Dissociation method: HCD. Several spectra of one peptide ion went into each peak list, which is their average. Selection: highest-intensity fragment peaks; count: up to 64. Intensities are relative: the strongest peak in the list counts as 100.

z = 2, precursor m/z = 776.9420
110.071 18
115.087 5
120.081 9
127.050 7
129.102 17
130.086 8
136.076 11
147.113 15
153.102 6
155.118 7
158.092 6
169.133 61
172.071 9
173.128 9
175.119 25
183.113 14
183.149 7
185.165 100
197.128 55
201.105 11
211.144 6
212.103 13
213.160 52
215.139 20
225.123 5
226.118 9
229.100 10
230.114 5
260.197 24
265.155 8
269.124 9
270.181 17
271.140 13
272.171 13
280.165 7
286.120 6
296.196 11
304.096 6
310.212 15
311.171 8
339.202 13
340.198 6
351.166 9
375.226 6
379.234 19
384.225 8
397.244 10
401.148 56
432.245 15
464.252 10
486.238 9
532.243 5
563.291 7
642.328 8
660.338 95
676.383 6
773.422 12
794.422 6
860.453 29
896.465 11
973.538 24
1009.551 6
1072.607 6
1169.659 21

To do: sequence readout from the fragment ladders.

The precursor is at m/z 776.9420, its charge is 2+, and its neutral mass is 1551.869 Da.

The y-ion series, read from the C-terminus, with a start of 19.018 (water plus a proton):
y1 147.113: +128.095 = K
y2 260.197: +113.084 = L/I
y3 375.226: +115.029 = D
y4 432.245: +57.019 = G
y5 563.291: +131.046 = M
y6 660.338: +97.047 = P
y7 773.422: +113.084 = L/I
y8 860.453: +87.031 = S
y9 973.538: +113.085 = L/I
y10 1072.607: +99.069 = V
y11 1169.659: +97.052 = P
The whole peptide (MH+) lies 383.22 above the last y ion, matching a gap (residues unknown)

Take a proton (1.007) as the start and read the b series from the N-terminus:
b2 213.160: +212.153 = a gap that could be L/I + V
b3 270.181: +57.021 = G
b4 384.225: +114.044 = N

These singly charged ions give only part of the sequence: {212.153}GNPVLSLPMGDLK. L = Leu or Ile.

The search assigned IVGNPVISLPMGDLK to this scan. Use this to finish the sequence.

The gap of 212.153 is IV, calculated 212.152.
Its calculated mass is 1551.869 Da, and the precursor gives 1551.869.

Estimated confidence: very strong, 99%
Identified fragments: y1 +K = 147.113; y2 +L = 260.197; y3 +D = 375.226; y4 +G = 432.245; y5 +M = 563.291; y6 +P = 660.338; y7 +L = 773.422; y8 +S = 860.453; y9 +I = 973.538; y10 +V = 1072.607; y11 +P = 1169.659; b2 +IV = 213.160; b3 +G = 270.181; b4 +N = 384.225; y1-H2O = 129.102; y1-NH3 = 130.086; y6-H2O = 642.328; b5-NH3 = 464.252; a2 = 185.165; int(PV-CO) = 169.133; int(GN) = 172.071; int(LP-CO) = 183.149; int(PV) = 197.128; int(PM-CO) = 201.105; int(LP) = 211.144; int(NP) = 212.103; int(PM) = 229.100; int(GNP) = 269.124; int(VGN) = 271.140; int(PMG) = 286.120; int(MGD) = 304.096; int(PVI) = 310.212; int(NPV) = 311.171; int(PVIS) = 397.244; int(PMGD) = 401.148